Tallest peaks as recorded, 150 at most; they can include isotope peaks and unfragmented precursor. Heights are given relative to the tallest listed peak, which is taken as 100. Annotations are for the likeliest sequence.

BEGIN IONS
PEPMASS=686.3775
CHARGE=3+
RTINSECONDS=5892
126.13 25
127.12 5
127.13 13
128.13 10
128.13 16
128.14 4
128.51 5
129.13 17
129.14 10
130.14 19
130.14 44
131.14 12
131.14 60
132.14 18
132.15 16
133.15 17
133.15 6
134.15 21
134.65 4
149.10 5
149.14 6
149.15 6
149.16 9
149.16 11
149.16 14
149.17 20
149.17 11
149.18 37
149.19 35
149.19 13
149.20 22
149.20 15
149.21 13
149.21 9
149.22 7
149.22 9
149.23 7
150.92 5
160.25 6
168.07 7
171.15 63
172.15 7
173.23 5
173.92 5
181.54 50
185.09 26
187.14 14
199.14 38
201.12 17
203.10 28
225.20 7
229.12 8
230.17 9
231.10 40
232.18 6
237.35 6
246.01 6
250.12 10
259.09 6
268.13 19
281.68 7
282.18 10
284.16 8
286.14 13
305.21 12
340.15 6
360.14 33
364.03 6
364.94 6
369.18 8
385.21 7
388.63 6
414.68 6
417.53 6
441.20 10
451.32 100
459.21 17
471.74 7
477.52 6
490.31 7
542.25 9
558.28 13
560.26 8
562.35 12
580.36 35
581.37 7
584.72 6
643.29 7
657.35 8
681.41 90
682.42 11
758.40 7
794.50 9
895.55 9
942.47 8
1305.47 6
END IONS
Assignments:
mz,ion
451.32,y1 +K(+304.21)
580.36,y2 +E
681.41,y3 +T
794.50,y4 +I
895.55,y5 +T
199.14,b2 +VV
558.28,b5 +TEE
657.35,b6 +V
758.40,b7 +T
562.35,y2-H2O
281.68,y2-H2O^2
282.18,b3-H2O
171.15,a2
360.14,TEE internal
459.21,VTEE internal
305.21,whole tag
126.13,reporter
127.12,reporter
127.13,reporter
128.13,reporter
128.13,reporter
128.14,reporter
129.13,reporter
129.14,reporter
130.14,reporter
130.14,reporter
131.14,reporter
131.14,reporter
132.14,reporter
132.15,reporter
133.15,reporter
133.15,reporter
134.15,reporter
172.15,a2 iso1
581.37,y2 iso1
682.42,y3 iso1
Suggested sequence: VVTEEVTTTTTTITEK(+304.21)
Certainty: 99%
Competing matches: n/a
Formula: C82[13C]7H154N18[15N]2O34; Calculated monoisotopic mass: 2056.1112 Da; Error: -0.3 ppm; Cleavages seen: 9 of 15; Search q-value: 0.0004; Protein: Ankyrin-2 (Ank2, Q8C8R3); Location: 815-830; Observed mass: 2056.111 Da; Order not fixed by the main ion series: T3-E5

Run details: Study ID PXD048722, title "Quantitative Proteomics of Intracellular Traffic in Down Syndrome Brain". Source organism: Mus musculus. Conditions of this sample: strain: Ts65Dn x B6C3F1 offspring; material: cerebral cortex synaptic fraction; extract: Triton-insoluble synaptic fraction. Proteolytic enzyme: trypsin. The spectra were recorded on Orbitrap Fusion.